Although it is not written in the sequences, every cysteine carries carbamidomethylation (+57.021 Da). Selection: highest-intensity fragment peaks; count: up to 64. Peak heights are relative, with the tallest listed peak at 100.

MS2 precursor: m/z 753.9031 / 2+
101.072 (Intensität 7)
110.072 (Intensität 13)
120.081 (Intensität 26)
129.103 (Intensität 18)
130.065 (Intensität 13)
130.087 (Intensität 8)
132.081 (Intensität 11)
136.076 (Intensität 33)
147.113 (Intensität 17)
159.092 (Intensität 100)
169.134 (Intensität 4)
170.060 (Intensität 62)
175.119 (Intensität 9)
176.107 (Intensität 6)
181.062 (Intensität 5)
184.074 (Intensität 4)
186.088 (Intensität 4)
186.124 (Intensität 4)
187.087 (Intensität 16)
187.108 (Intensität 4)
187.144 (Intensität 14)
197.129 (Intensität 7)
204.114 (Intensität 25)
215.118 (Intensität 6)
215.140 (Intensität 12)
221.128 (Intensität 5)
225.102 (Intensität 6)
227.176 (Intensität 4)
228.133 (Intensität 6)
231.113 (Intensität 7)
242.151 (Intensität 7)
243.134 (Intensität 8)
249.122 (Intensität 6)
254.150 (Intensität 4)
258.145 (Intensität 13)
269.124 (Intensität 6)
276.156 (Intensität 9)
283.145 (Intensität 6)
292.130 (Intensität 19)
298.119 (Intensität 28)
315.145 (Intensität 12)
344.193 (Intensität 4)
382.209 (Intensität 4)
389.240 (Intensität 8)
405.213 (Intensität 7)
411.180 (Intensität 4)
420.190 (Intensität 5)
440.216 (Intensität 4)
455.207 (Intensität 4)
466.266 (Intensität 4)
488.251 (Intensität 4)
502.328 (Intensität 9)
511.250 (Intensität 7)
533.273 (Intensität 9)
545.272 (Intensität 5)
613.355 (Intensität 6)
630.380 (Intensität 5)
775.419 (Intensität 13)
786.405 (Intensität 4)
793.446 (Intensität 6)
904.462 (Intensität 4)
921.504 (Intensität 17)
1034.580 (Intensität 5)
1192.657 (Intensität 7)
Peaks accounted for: 101.072 = immonium Q, 129.103 = y1-H2O, 130.087 = y1-NH3, 136.076 = immonium Y, 147.113 = y1, 159.092 = immonium W, 186.088 = int(QG), 187.144 = int(TI-CO), 197.129 = int(TI-H2O), 215.140 = int(TI), 227.176 = int(LI), 242.151 = int(QL), 243.134 = int(IE), 258.145 = y2-H2O, 276.156 = y2, 292.130 = int(YQ), 298.119 = b2-NH3, 315.145 = b2, 389.240 = y3, 405.213 = int(YQL), 420.190 = int(GAYQ), 455.207 = b4-H2O, 502.328 = y4, 613.355 = y5-NH3, 630.380 = y5, 793.446 = y6, 921.504 = y8, 1034.580 = y9, 1192.657 = y11
Best candidate: WQGTIGAYQLIEK (confidence 0.99)
Calculated mass: 1505.7878 Da; Error: +2.5 ppm; Matched intensity: 55%; Bonds covered: 9 of 12; Protein match: Elongation factor 3 (NCU09903, Q7S0E4); Position in protein: 164-176; Species: Neurospora crassa; Residues whose order the peaks leave open: W1-Q2, G3-T4, G6-A7

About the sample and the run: The biological source of the sample is Neurospora crassa. The sample: strain: FGSC 2489; genotype: wild type; medium: Vogel's salts, pre-grown on 2% sucrose; treatment: D-galacturonic acid + L-rhamnose; dose: 1 mM each; time: 2 minute. Peptides were produced with trypsin as the protease. Instrument | Q Exactive.